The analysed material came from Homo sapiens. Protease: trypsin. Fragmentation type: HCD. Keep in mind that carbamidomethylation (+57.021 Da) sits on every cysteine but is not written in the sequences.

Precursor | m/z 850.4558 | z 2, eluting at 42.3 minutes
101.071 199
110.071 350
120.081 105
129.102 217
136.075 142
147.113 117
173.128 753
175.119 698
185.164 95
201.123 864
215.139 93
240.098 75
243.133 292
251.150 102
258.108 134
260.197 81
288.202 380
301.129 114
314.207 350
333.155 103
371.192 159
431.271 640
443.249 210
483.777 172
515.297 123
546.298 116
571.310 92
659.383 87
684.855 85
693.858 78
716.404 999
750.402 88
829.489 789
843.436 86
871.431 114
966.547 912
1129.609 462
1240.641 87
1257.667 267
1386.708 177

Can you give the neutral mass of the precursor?
(m/z − 1.00728) × 2 = 1698.897 Da.

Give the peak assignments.
y1 (175.119), y3 (431.271), y4 (546.298), y5 (659.383), y6 (716.404), y7 (829.489), y8 (966.547), y8++ (483.777), y9 (1129.609), y10 (1257.667), y11 (1386.708), y11++ (693.858), y12++ (750.402), b2 (201.123), b3 (314.207), b4 (443.249), b5 (571.310), b7 (871.431), y10-NH3 (1240.641), y11-H2O++ (684.855), a2 (173.128), a7 (843.436), internal-LE-CO (215.139), internal-EQ-H2O (240.098), internal-LE (243.133), internal-HL (251.150), internal-EQ (258.108), internal-YH (301.129), internal-LEQ (371.192), imm(Q) (101.071), imm(H) (110.071), imm(Y) (136.075)

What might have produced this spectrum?
SLLEQYHLGLDQKR [confident, 99%]

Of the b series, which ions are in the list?
b2, b3, b4, b5 and b7.

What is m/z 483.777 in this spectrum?
The identity of the m/z 483.777 peak is y8++: the last 8 residues (HLGLDQKR), charge 2+.